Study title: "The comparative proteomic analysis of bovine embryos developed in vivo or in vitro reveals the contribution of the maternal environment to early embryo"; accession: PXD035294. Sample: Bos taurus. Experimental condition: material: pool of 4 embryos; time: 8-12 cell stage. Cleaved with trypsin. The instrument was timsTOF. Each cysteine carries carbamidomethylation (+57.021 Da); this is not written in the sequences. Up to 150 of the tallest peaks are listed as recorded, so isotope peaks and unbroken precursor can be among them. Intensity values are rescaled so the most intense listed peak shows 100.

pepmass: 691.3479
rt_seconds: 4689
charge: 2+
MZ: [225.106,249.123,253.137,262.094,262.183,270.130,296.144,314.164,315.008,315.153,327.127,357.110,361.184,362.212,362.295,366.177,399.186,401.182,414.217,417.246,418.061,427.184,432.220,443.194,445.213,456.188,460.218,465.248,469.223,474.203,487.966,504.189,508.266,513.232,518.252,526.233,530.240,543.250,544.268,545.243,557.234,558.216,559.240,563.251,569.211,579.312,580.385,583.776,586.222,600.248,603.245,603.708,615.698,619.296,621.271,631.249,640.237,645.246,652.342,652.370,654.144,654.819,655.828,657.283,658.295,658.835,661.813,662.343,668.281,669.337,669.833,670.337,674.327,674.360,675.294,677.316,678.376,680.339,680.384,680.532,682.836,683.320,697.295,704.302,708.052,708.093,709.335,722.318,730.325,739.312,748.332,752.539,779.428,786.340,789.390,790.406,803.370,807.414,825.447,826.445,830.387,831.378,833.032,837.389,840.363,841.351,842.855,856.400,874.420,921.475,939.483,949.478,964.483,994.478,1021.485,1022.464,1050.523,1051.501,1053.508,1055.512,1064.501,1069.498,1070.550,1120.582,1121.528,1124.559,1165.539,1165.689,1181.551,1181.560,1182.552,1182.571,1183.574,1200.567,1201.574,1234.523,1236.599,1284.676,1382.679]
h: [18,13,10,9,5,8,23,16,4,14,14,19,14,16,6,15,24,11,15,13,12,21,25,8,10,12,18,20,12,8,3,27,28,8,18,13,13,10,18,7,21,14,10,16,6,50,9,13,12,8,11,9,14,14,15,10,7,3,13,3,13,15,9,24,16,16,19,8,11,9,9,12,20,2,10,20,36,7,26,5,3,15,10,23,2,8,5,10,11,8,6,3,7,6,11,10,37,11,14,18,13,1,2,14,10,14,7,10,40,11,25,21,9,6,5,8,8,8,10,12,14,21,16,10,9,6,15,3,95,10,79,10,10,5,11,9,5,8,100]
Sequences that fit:
1. TVME[-18.0106]NFVAFVDK - 50%
2. T[-18.0106]VMENFVAFVDK - 35%
The peaks do not settle the modification site.
From protein: Albumin (ALB, P02769) | Residues: 569-580 | Protein's organism: Bos taurus | Neutral mass: 1380.681 Da
Interpreted peaks for the leading candidate:
| m/z | ion |
|---|---|
| 443.194 | b4 |
| 508.266 | y4 |
| 557.234 | b5 |
| 579.312 | y5 |
| 678.376 | y6 |
| 682.836 | prec-17^2 |
| 704.302 | b6 |
| 786.340 | b7-17 |
| 803.370 | b7 |
| 825.447 | y7 |
| 856.400 | b8-18 |
| 874.420 | b8 |
| 921.475 | y8-18 |
| 939.483 | y8 |
| 1021.485 | b9 |
| 1050.523 | y9 |
| 1181.560 | y10 |
| 1182.571 | y10 13C |
| 1183.574 | y10 13C2 |